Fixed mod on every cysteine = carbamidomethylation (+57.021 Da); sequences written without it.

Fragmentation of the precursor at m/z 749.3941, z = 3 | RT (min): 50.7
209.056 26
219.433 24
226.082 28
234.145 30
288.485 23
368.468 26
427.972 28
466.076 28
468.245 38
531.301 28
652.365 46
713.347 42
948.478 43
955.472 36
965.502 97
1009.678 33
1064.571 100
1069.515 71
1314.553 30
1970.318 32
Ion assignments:
mz,ion
234.15,y2
468.25,y4
652.37,y6
713.35,b8
948.48,y9-NH3
955.47,b10
965.50,y9
1064.57,y10
1069.52,b11
Proposed peptide: TPGLSGAELENIVNQAAIYASK, strong
Mods: none
Chemical formula: C98H160N26O34
Precursor error: +0.6 ppm
Matched intensity: 62%
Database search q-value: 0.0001
Precursor neutral mass: 2245.160 Da
Order not fixed by the main ion series: T1-E8, L9-E10, N14-A16, A17-I18, Y19-A20, S21-K22

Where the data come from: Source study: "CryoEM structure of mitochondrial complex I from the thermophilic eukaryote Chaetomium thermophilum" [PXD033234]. Organism: Thermochaetoides thermophila. The sample: material: purified mitochondrial complex I. Digestion enzyme: trypsin. The mass spectrometer used was Orbitrap Fusion Lumos, with HCD as the fragmentation method.